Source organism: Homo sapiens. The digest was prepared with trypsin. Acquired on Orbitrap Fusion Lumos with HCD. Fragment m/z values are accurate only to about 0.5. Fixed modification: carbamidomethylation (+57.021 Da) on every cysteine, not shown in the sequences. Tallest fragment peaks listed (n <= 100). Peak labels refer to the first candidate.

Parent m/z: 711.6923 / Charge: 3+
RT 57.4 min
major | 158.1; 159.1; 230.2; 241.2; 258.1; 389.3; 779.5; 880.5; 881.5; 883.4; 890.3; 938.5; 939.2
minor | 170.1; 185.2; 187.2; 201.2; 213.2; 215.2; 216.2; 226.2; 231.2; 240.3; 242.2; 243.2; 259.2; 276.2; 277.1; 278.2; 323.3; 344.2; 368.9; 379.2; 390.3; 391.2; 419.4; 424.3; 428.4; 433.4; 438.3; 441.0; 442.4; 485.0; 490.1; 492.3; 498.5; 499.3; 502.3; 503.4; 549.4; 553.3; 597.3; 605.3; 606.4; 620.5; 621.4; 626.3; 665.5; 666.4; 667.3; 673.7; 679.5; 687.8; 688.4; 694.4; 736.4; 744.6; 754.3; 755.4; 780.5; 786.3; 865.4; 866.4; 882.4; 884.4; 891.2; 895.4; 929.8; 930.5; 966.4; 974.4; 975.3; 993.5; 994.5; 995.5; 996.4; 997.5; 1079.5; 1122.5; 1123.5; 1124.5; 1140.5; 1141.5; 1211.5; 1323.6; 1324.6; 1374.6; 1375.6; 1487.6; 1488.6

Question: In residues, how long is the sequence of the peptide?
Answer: It has 19 residues.

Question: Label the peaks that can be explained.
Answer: 880.5 = y7 | 938.5 = y17++ | 230.2 = a2 | 258.1 = b2 | 881.5 = y7 13C | 389.3 = y3 | 159.1 = imm. W | 241.2 = b2-NH3 | 890.3 = y16++ | 779.5 = y6 | 993.5 = y8 | 502.3 = y4 | 665.5 = y5 | 929.8 = b17++ or y17-H2O++ | 276.2 = y2 | 1140.5 = b11 | 780.5 = y6 13C | 1123.5 = b11-NH3 | 1141.5 = b11 13C | 666.4 = y5 13C | 1323.6 = y12 | 1124.5 = b11-NH3 13C | 605.3 = y10++ | 503.4 = y4 13C | 1324.6 = y12 13C

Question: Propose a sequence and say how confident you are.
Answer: WAPPKDDGGSEITNYILEK (fairly confident, 90%)

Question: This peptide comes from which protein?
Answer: Titin (TTN, Q8WZ42), residues 21024 to 21042.

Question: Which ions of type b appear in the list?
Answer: b2 and b11.

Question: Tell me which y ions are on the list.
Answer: y2, y3, y4, y5, y6, y7, y8, y10, y12, y16 and y17.